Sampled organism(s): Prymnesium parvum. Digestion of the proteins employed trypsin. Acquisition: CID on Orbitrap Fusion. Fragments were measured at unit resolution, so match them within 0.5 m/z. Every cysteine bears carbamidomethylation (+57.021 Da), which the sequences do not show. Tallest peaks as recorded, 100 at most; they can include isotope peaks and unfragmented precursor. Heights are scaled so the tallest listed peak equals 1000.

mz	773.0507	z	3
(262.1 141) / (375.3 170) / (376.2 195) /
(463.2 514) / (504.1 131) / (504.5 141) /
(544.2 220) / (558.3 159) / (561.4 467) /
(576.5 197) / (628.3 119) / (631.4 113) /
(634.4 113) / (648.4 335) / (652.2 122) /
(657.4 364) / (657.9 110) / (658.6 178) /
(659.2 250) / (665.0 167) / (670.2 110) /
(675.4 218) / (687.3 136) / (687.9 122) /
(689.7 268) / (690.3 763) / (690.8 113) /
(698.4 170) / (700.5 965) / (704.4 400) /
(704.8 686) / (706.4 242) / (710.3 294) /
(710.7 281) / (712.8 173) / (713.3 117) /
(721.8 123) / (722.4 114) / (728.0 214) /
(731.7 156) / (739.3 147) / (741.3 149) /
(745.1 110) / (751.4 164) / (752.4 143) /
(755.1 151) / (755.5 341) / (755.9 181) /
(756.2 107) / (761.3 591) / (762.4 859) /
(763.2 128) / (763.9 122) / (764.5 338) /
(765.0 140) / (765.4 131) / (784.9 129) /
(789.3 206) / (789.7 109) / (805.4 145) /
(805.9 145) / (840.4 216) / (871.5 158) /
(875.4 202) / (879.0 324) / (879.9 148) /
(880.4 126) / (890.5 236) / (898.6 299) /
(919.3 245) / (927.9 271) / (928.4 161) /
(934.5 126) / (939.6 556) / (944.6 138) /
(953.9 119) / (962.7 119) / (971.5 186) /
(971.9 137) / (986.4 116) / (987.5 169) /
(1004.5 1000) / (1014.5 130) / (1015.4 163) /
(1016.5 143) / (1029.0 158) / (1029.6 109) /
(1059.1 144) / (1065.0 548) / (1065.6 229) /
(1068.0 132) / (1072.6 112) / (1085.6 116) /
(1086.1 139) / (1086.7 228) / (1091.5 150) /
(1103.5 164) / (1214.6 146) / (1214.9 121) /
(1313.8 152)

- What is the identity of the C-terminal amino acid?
  R = arginine.

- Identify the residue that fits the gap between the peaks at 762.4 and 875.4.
  Difference 113.0, in line with leucine or isoleucine (L/I) (residue mass 113.1).

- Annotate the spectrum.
  y2 = 262.1 | y3 = 375.3 | y4 = 504.5 | y5 = 561.4 | y6 = 648.4 | y7 = 762.4 | y8 = 875.4 | y10 = 1091.5 | y13++ = 690.3 | y14++ = 739.3 | y21++ = 1065.0 | b7 = 628.3 | b8 = 741.3 | b9 = 840.4 | b10 = 939.6 | b18++ = 879.0 | b20++ = 971.9 | y6-NH3 = 631.4 | y7 M+1 = 763.2

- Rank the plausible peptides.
  STPPSGTLVVSAEDTLNSGEISR
How sure: 99%
Competing matches: nothing close

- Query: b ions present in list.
  b7, b8, b9, b10, b18 and b20.

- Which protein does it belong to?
  NAD(P)-binding domain-containing protein (AB1Y20_020616, A0AB34JXU5), residues 252 to 274.

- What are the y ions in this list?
  y2, y3, y4, y5, y6, y7, y8, y10, y13, y14 and y21.

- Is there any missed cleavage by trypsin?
  No, none.